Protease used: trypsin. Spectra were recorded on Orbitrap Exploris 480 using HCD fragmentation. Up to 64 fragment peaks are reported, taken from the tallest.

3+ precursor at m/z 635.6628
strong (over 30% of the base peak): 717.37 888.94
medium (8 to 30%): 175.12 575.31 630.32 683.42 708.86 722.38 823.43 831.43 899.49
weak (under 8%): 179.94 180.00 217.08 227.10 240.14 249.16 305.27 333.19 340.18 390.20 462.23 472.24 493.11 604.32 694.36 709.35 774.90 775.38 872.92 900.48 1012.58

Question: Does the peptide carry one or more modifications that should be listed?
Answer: The answer is no.

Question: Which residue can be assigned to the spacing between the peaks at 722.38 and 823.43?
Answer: The gap is 101.05, which matches threonine (T), residue mass 101.05.

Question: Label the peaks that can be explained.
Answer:
m/z 175.12: y1 +R
m/z 333.19: y3 +AS
m/z 462.23: y4 +E
m/z 575.31: y5 +L
m/z 722.38: y6 +F
m/z 823.43: y7 +T
m/z 604.32: y10^2 +REV
m/z 717.37: y12^2 +PE
m/z 774.90: y13^2 +D
m/z 831.43: y14^2 +L
m/z 888.94: y15^2 +D
m/z 472.24: b4
m/z 708.86: y12-17^2
m/z 227.10: b2-17
m/z 340.18: b3-17
m/z 390.20: internal FLE

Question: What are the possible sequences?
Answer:
1. KDLDPEREVTFLEASR - almost certain

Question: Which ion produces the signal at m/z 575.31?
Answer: The peak at m/z 575.31 is the ion y5, which here means the last 5 residues (LEASR), charge 1+.